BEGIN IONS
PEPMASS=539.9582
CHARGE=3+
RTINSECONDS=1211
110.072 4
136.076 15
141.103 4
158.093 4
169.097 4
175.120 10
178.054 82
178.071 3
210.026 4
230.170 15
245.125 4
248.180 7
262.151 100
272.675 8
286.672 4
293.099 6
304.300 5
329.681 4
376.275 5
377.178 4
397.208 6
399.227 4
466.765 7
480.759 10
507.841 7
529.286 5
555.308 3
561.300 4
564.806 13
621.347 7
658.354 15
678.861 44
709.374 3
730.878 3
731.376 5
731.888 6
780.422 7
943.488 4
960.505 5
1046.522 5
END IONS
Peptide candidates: {"(tmt)-GREPGAYPALDSR": 0.99}
PTMs: a TMT 6/10/11-plex tag on the N-terminus | Chemical formula: C67[13C]4H113N20[15N]O22 | Monoisotopic mass: 1616.8474 Da | Mass error: +3.3 ppm | Bond coverage: 8 of 12 | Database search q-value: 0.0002 | Protein's organism: Rattus norvegicus | Measured neutral mass: 1616.853 Da | Order taken from the database: G1-E3, P4-A6
Labelled peaks: Y immonium = 136.076 | internal PA-CO = 141.103 | y1-NH3 = 158.093 | internal PA = 169.097 | y1 = 175.120 | tag ion = 230.170 | y2-NH3 = 245.125 | y2 = 262.151 | b3++ = 286.672 | y6++ = 329.681 | y3 = 377.178 | internal PALD = 397.208 | b6++ = 399.227 | b7++ = 480.759 | b8++ = 529.286 | b3-NH3 = 555.308 | y5 = 561.300 | b9++ = 564.806 | b10++ = 621.347 | y6 = 658.354 | b11++ = 678.861 | b6-NH3 = 780.422 | b7-NH3 = 943.488 | b7 = 960.505 | y10 = 1046.522

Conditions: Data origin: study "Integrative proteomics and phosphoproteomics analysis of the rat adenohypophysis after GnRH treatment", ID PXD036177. Taxon: Rattus norvegicus. Experimental condition: material: adenohypophysis; multiplexed conditions: negative control and GnRH (gonadorelin) treated. Cleaved with trypsin. The instrument in this experiment was Q Exactive HF; ions were fragmented by HCD.